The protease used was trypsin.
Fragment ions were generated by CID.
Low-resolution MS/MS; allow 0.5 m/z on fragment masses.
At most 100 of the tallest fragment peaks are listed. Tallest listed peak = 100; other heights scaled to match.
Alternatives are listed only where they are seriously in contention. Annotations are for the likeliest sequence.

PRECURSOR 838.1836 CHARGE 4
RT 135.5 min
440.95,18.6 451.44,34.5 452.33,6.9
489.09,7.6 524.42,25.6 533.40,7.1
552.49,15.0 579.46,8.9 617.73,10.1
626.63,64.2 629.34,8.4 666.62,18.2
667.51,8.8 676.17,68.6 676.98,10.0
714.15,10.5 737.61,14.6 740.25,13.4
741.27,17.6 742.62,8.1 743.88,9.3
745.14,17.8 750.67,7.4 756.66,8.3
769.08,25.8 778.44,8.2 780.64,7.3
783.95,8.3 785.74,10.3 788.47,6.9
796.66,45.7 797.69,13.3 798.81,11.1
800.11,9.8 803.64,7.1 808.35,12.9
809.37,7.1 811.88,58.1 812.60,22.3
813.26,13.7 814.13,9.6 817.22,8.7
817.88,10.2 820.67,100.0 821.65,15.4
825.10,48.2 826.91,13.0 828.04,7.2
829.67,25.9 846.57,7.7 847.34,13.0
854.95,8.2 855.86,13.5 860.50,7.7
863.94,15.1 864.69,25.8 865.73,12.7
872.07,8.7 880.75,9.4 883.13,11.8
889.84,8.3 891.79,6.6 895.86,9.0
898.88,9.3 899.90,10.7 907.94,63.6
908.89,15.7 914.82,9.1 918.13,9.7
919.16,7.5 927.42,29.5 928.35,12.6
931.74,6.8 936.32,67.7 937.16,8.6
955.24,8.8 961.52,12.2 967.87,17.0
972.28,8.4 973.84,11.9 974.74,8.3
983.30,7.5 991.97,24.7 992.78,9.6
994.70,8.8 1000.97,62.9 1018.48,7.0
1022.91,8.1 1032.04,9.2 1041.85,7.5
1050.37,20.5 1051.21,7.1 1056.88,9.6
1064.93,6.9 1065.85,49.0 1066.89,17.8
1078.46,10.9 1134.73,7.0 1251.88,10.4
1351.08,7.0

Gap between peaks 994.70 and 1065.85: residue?
Observed 71.15, residue mass 71.04, matched to alanine (A).

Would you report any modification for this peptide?
Yes, specifically a TMTpro tag on the N-terminus and a TMTpro tag on K25.

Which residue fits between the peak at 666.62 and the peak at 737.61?
A residue mass of 71.04, that of alanine (A), matches the observed gap of 70.99.

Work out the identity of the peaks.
{"451.44": "y1", "452.33": "y1 isotope", "552.49": "y2", "626.63": "b8(2+)", "666.62": "y3", "667.51": "y3 isotope", "676.17": "b9(2+)", "737.61": "y4", "796.66": "b4", "797.69": "b4 isotope", "803.64": "b12-18(2+)", "812.60": "b12(2+)", "820.67": "y12(2+)", "907.94": "y14(2+)", "936.32": "y15(2+)", "994.70": "b6", "1000.97": "y16(2+)", "1050.37": "y17(2+)", "1065.85": "b7", "1066.89": "b7 isotope", "1251.88": "b8"}

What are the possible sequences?
(tmtpro)-ITNYPTAWVEGSSPDSDLEFVANTK(tmtpro)
Posterior probability: 0.99

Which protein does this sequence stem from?
Centriole and centriolar satellite protein OFD1 (OFD1, O75665), residues 608 to 632.

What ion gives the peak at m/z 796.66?
m/z 796.66 is labelled b4, which refers to the first 4 residues (ITNY), charge 1+.

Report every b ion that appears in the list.
b4, b6, b7, b8, b9 and b12.

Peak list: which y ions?
y1, y2, y3, y4, y12, y14, y15, y16 and y17.